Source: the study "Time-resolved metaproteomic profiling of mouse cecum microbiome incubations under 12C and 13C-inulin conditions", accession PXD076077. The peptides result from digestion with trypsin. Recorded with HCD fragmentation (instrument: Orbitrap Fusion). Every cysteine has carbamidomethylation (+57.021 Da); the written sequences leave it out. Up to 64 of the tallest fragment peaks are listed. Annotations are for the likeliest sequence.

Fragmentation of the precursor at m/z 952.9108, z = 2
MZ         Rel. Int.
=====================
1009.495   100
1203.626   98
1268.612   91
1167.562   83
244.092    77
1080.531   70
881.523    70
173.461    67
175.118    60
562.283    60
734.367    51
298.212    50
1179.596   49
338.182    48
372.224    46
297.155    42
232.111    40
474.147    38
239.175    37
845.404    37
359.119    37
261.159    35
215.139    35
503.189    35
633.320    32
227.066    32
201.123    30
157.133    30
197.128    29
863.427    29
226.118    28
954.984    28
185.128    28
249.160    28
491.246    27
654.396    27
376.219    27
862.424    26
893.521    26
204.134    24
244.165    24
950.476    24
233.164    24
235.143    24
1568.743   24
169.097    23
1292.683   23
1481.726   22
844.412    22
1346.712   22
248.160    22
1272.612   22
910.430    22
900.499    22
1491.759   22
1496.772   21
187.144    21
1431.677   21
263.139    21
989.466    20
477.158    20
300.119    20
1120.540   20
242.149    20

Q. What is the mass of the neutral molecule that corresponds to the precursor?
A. Result 1903.807 Da; calc: (m/z − 1.00728) × 2.

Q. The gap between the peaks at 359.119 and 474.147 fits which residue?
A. A residue mass of 115.027, that of aspartate (D), matches the observed gap of 115.028.

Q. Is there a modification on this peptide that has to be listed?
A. No, there is none to report.

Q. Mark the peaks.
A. {"248.160": "y2 +TK", "376.219": "y3 +Q", "491.246": "y4 +D", "562.283": "y5 +A", "633.320": "y6 +A", "734.367": "y7 +T", "862.424": "y8 +Q", "1009.495": "y9 +F", "1080.531": "y10 +A", "1167.562": "y11 +S", "1268.612": "y12 +T", "1431.677": "y13 +Y", "244.092": "b2 +DQ", "359.119": "b3 +D", "474.147": "b4 +D", "844.412": "y8-H2O", "845.404": "y8-NH3", "227.066": "b2-NH3", "863.427": "y8 isotope"}

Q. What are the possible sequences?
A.
* DQDDYTSAFQTAADQTK (prob. 0.99)